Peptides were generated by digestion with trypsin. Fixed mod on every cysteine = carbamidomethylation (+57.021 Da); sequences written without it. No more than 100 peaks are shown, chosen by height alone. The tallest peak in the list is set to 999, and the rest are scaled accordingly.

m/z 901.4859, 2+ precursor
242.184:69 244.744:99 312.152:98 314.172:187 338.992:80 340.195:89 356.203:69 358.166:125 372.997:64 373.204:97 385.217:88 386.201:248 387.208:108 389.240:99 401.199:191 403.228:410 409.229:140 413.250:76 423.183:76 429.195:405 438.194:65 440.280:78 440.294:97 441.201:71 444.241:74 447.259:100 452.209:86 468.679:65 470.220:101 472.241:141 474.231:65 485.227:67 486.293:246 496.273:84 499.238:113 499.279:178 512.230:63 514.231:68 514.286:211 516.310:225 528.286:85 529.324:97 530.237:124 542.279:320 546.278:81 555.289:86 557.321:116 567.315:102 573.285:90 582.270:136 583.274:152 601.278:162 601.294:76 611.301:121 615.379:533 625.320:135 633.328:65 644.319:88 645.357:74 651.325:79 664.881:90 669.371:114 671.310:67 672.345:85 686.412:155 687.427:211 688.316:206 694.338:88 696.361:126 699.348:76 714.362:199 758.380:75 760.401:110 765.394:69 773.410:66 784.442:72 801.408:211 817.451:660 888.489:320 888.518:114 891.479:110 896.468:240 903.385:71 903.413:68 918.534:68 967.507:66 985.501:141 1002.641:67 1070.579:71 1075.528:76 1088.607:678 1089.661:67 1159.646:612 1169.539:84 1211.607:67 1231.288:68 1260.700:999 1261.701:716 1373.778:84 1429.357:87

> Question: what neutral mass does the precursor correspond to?
First m/z − 1.00728, then × 2: 1800.957 Da.

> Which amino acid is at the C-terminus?
The residue is lysine (K).

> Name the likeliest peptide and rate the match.
ALEDITASIAMAVIQQK (prob. 99%)

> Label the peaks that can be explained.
[(314.172, "b3"), (373.204, "internal ITAS"), (385.217, "y3-H2O"), (386.201, "y3-NH3"), (387.208, "y3-NH3 iso1"), (401.199, "a4"), (403.228, "y3"), (429.195, "b4"), (499.279, "y4-NH3"), (514.286, "a5"), (516.310, "y4"), (542.279, "b5"), (615.379, "y5"), (625.320, "b6-H2O"), (686.412, "y6"), (696.361, "b7-H2O"), (714.362, "b7"), (801.408, "b8"), (817.451, "y7"), (888.489, "y8"), (896.468, "b9-H2O"), (967.507, "b10-H2O"), (985.501, "b10"), (1070.579, "y10-H2O"), (1088.607, "y10"), (1159.646, "y11"), (1260.700, "y12"), (1261.701, "y12 iso1"), (1373.778, "y13")]

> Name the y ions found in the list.
y3, y4, y5, y6, y7, y8, y10, y11, y12 and y13.

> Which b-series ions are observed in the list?
b3, b4, b5, b7, b8 and b10.